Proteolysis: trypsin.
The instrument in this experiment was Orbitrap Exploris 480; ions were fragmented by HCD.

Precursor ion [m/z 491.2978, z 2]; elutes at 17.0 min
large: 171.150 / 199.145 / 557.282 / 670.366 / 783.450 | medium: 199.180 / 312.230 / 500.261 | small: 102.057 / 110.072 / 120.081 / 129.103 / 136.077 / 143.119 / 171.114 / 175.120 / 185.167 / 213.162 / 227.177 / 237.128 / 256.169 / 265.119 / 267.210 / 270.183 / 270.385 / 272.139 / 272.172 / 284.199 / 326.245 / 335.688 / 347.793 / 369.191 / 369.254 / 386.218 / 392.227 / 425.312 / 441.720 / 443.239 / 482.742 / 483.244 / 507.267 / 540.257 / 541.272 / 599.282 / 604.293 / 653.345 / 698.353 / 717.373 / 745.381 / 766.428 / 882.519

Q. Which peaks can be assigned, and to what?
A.
143.119,internal-LG-CO
171.114,internal-LG
171.150,a2
175.120,y1
185.167,internal-VI-CO
199.145,b2
199.180,internal-IL-CO
213.162,internal-VI
227.177,internal-IL
272.139,y2-NH3
284.199,internal-ILG
312.230,b3
326.245,internal-VIL
335.688,y7^2
369.191,y3-NH3
386.218,y3
392.227,y8^2
425.312,b4
443.239,y4
500.261,y5
540.257,y6-NH3
557.282,y6
653.345,y7-NH3
670.366,y7
766.428,y8-NH3
783.450,y8
882.519,y9

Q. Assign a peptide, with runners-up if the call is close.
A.
1. VVILGGGPNR: 99%

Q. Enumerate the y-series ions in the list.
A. y1, y3, y4, y5, y6, y7, y8 and y9.

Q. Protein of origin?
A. Carbamoyl phosphate synthase large chain (carB, A0A4P6HKI8, Solidesulfovibrio carbinolicus), residues 566 to 575.

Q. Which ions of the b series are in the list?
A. b2, b3 and b4.

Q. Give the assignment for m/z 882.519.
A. What appears at m/z 882.519 is y9, namely the last 9 residues (VILGGGPNR), charge 1+.